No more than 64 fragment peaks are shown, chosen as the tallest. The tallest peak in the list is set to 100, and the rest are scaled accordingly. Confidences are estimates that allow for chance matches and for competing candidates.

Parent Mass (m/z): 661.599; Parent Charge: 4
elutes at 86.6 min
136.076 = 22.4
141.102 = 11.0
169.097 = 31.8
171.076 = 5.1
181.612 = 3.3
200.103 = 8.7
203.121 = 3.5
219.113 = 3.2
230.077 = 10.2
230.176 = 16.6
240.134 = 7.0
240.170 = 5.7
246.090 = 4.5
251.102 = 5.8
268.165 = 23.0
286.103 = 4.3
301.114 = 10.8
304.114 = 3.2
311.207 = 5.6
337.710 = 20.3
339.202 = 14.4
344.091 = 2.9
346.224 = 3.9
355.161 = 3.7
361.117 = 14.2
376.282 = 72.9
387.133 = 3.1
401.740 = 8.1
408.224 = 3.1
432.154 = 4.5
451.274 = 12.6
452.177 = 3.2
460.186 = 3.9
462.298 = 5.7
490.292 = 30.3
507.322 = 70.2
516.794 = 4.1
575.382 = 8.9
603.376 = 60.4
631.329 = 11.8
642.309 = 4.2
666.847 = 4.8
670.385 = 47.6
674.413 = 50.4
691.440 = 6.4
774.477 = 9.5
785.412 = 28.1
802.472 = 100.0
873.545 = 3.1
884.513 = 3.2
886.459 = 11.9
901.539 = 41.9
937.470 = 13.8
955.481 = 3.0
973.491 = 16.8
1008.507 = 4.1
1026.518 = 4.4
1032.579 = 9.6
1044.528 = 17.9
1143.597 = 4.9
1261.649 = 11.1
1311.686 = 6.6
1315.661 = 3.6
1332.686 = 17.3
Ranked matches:
1. [+229.1629]-PYIAQVMNDAPAVASTDYMK[+229.1629] | 99%
PTMs: a TMT 6/10/11-plex tag on the N-terminus and a TMT 6/10/11-plex tag on K20
Elemental formula: C112[13C]8H189N25[15N]2O35S2
Calculated mass: 2642.3490 Da
Share of listed intensity explained: 84%
Cleavages seen: 16 of 19
Protein's organism: Escherichia coli
Measured neutral mass: 2642.367 Da
Peptide ends: one end was not made by the enzyme
Residues the ladder does not order: P1-Y2, N8-D9, P11-A12
Peak identities: 136.076: imm Y; 141.102: internal AP-CO; 169.097: internal AP; 200.103: internal AQ; 230.077: internal ND; 240.134: internal APA; 246.090: internal MN; 268.165: internal PAV; 286.103: internal STD-H2O; 301.114: internal NDA; 304.114: internal STD; 339.202: internal APAV; 355.161: internal DAPA; 361.117: internal MND; 376.282: y(1); 432.154: internal MNDA; 460.186: internal VMND; 462.298: a(2); 490.292: b(2); 507.322: y(2); 575.382: a(3); 603.376: b(3); 670.385: y(3); 674.413: b(4); 774.477: a(5); 785.412: y(4); 802.472: b(5); 873.545: a(6); 884.513: b(6)-NH3; 886.459: y(5); 901.539: b(6); 955.481: y(6)-H2O; 973.491: y(6); 1026.518: y(7)-H2O; 1032.579: b(7); 1044.528: y(7); 1143.597: y(8); 1261.649: b(9); 1311.686: y(10); 1315.661: b(10)-NH3; 1332.686: b(10)

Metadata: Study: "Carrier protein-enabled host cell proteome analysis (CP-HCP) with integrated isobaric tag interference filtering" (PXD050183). The sample was prepared from Escherichia coli. The proteins were cleaved with trypsin. Data were collected with HCD fragmentation on Orbitrap Fusion.